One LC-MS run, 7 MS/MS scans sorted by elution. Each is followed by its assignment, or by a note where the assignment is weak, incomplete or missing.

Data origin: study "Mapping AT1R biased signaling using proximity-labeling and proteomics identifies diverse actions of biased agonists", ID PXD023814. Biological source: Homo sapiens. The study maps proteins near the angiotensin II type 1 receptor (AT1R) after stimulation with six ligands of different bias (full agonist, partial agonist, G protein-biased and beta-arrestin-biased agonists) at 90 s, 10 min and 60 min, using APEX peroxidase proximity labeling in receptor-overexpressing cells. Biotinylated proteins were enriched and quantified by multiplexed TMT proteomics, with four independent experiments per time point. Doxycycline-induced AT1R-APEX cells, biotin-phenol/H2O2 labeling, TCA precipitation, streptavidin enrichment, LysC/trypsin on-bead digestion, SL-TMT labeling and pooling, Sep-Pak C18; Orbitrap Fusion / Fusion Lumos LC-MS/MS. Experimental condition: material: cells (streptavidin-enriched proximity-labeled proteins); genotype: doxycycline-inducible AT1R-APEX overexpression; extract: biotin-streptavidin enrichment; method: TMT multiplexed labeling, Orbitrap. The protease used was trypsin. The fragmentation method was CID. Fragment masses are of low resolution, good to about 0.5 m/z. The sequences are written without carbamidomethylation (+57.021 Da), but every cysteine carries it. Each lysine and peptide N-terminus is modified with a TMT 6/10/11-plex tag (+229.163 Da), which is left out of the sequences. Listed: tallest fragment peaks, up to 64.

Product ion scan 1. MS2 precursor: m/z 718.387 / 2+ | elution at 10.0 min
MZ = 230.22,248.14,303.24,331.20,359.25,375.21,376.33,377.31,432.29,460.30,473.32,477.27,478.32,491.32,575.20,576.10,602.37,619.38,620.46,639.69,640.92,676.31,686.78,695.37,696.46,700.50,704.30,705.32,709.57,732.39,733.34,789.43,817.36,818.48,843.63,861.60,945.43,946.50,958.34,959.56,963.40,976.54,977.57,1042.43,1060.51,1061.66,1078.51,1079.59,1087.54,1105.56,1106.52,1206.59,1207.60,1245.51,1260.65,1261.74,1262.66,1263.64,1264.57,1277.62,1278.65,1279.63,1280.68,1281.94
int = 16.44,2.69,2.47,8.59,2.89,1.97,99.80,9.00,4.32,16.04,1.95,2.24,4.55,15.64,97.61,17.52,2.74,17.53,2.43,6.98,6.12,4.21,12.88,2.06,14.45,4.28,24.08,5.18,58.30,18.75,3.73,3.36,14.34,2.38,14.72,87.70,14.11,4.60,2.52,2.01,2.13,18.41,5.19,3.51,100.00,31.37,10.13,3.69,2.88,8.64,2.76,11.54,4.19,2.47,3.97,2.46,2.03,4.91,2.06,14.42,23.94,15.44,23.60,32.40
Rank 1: TEDELQDK
ID confidence: very strong, 99%
Not ruled out: none
Mods: only the fixed ones; Neutral mass: 1434.759 Da; Stretches of unproven order: none
Fragment assignments: 376.33 y1 | 491.32 y2 | 619.38 y3 | 732.39 y4 | 861.60 y5 | 976.54 y6 | 1105.56 y7 | 331.20 b1 | 460.30 b2 | 575.20 b3 | 704.30 b4 | 817.36 b5 | 945.43 b6 | 1060.51 b7 | 359.25 y1-17 | 473.32 y2-18 | 602.37 y3-17 | 1087.54 y7-18 | 1042.43 b7-18 | 303.24 a1 | 432.29 a2 | 676.31 a4 | 789.43 a5 | 709.57 p-18(2+) | 377.31 y1 M+1 | 576.10 b3 M+1 | 620.46 y3 M+1 | 705.32 b4 M+1 | 733.34 y4 M+1 | 818.48 b5 M+1 | 946.50 b6 M+1 | 977.57 y6 M+1 | 1061.66 b7 M+1 | 1106.52 y7 M+1

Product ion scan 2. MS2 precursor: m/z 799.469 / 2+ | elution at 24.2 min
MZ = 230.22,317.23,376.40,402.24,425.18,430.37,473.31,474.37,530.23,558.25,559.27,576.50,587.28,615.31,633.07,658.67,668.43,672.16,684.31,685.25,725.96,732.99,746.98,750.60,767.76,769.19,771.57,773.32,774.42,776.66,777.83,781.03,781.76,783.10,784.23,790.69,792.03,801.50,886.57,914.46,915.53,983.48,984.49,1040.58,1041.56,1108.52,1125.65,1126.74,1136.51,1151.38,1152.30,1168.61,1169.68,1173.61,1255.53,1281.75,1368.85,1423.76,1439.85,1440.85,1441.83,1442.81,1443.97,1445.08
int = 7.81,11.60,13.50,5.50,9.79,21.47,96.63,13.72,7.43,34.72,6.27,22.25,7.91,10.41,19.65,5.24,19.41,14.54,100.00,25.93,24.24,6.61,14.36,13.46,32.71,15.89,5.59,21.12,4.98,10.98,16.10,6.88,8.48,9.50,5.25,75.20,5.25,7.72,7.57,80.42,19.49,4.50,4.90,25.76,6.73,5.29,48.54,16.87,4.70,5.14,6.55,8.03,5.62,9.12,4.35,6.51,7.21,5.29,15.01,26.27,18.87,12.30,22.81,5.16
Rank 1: SLQGGELPNPK
ID confidence: very strong, 99%
Not ruled out: none
Mods: only the fixed ones; Neutral mass: 1596.923 Da; Stretches of unproven order: P8-N9
Fragment assignments: 376.40 y1 | 473.31 y2 | 684.31 y4 | 1040.58 y8 | 1168.61 y9 | 1281.75 y10 | 317.23 b1 | 430.37 b2 | 558.25 b3 | 615.31 b4 | 672.16 b5 | 801.50 b6 | 914.46 b7 | 1125.65 b9 | 1108.52 b9-17 | 402.24 a2 | 530.23 a3 | 773.32 a6 | 886.57 a7 | 790.69 p-18(2+) | 474.37 y2 M+1 | 559.27 b3 M+1 | 685.25 y4 M+1 | 915.53 b7 M+1 | 1041.56 y8 M+1 | 1126.74 b9 M+1 | 1169.68 y9 M+1

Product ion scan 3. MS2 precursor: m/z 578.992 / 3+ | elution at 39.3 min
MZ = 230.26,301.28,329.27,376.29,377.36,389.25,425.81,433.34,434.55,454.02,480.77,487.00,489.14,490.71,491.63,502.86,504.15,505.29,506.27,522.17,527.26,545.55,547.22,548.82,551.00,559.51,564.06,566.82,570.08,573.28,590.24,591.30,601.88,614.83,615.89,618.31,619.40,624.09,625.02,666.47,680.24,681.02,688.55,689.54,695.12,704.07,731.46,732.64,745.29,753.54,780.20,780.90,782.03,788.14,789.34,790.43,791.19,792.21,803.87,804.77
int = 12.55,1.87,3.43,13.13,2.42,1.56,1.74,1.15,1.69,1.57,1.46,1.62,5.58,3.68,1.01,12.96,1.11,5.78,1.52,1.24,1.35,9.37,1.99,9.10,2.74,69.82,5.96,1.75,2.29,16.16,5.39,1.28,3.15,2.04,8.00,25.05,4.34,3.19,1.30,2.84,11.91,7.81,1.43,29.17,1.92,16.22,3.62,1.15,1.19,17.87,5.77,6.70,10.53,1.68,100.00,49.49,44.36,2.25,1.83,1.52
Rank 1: VCEHLNLLEK with a sodium ion in place of a proton (+21.982 Da); the site is not settled
ID confidence: strong, 90%
Not ruled out: none
Neutral mass: 1733.954 Da
Fragment assignments: 376.29 y1 | 753.54 y4 | 490.71 y6(2+) | 559.51 y7(2+) | 624.09 y8(2+) | 704.07 y9(2+) | 329.27 b1 | 489.14 b2 | 618.31 b3 | 680.24 b9(2+) | 590.24 a3 | 573.28 p-18(3+) | 619.40 b3 M+1

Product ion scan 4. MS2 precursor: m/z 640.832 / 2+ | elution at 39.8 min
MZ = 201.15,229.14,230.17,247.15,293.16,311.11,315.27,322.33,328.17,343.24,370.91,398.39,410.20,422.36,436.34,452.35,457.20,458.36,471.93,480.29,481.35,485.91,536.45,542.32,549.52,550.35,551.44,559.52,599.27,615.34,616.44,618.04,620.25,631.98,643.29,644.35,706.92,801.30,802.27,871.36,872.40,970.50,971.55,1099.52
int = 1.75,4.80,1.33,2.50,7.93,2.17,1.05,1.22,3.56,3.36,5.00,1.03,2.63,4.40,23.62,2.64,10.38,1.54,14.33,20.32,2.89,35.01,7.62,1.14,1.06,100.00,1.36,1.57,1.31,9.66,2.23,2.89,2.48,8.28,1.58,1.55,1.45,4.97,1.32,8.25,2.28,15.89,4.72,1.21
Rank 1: LHYPMVEY
ID confidence: very strong, 99%
Not ruled out: none
Mods: only the fixed ones; Neutral mass: 1279.649 Da; Stretches of unproven order: Y3-M5
Fragment assignments: 311.11 y2 | 410.20 y3 | 801.30 y6 | 343.24 b1 | 480.29 b2 | 871.36 b5 | 436.34 b5(2+) | 970.50 b6 | 485.91 b6(2+) | 1099.52 b7 | 550.35 b7(2+) | 293.16 y2-18 | 620.25 y5-18 | 315.27 a1 | 452.35 a2 | 615.34 a3 | 631.98 p-18(2+) | 481.35 b2 M+1 | 802.27 y6 M+1 | 872.40 b5 M+1 | 971.55 b6 M+1

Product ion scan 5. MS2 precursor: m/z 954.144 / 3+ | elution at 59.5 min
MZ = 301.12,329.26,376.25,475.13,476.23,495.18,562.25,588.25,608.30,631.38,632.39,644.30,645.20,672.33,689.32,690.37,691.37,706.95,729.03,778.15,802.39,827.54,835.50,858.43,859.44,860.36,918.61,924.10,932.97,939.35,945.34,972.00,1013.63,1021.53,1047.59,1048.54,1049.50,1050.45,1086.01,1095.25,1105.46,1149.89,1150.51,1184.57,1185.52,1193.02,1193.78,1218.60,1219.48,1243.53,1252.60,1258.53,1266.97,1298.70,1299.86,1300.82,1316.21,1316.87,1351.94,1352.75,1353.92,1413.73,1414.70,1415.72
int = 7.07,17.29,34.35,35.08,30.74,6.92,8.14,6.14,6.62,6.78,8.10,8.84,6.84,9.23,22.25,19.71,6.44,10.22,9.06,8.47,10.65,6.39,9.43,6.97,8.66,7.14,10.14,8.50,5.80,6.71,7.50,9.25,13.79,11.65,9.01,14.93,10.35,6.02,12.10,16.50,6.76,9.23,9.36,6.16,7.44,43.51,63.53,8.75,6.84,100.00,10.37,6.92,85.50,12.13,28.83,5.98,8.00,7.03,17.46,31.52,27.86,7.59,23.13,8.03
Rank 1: VFPVYNPATGEQVCEVQEADK and a sodium ion in place of a proton (+21.982 Da), position not fixed by the fragments
ID confidence: strong, 90%
Not ruled out: none
Neutral mass: 2859.410 Da
Fragment assignments: 376.25 y1 | 562.25 y3 | 918.61 y6 | 1047.59 y7 | 1013.63 y16(2+) | 1095.25 y17(2+) | 1193.02 y19(2+) | 1266.97 y20(2+) | 329.26 b1 | 672.33 b4 | 835.50 b5 | 1218.60 b9 | 778.15 b12(2+) | 827.54 b13(2+) | 972.00 b15(2+) | 1021.53 b16(2+) | 1150.51 b18(2+) | 1185.52 b19(2+) | 1243.53 b20(2+) | 802.39 y5-17 | 301.12 a1 | 1086.01 b17(2+) or y17-18(2+) | 1219.48 b9 M+1

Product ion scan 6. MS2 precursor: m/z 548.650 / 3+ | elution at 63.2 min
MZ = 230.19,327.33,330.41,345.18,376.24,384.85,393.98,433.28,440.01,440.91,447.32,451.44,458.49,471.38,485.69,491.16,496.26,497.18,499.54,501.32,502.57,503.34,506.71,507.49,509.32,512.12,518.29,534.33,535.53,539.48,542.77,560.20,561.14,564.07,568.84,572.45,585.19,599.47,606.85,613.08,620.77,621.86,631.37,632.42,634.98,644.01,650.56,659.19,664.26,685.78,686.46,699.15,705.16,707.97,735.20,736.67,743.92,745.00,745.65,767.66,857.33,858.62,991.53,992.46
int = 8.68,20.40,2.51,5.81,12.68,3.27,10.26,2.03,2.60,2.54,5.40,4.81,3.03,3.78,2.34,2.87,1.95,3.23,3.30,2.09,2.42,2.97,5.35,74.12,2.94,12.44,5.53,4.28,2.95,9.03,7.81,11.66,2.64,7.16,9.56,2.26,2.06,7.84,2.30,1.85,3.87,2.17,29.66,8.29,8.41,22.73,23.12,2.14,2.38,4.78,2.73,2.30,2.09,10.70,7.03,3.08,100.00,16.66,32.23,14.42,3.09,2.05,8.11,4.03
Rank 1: DGVYVLDLAAK + a sodium ion in place of a proton (+21.982 Da) (site open)
ID confidence: strong, 90%
Not ruled out: none
Neutral mass: 1642.928 Da
Fragment assignments: 376.24 y1 | 447.32 y2 | 518.29 y3 | 631.37 y4 | 384.85 y5(2+) | 572.45 y8(2+) | 650.56 y10(2+) | 345.18 b1 | 664.26 b4 | 507.49 b7(2+) | 634.98 b10(2+) | 632.42 y4 M+1

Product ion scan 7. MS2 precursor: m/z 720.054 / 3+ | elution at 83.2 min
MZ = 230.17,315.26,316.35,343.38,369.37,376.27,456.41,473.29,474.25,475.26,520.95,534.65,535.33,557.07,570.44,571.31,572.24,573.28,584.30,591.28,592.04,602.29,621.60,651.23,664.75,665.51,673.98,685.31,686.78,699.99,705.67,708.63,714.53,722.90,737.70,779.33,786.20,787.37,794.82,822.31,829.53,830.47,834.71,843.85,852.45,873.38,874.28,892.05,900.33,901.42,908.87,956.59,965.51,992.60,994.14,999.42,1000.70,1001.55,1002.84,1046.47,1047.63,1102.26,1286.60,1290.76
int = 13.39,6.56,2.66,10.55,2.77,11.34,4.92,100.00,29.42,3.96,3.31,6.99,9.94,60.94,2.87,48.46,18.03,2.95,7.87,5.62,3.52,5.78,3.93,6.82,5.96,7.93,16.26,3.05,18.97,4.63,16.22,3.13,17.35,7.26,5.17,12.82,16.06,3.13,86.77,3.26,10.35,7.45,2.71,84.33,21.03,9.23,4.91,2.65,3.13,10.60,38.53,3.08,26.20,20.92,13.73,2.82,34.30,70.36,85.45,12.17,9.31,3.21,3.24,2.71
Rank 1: unknown
Neutral mass: 2157.140 Da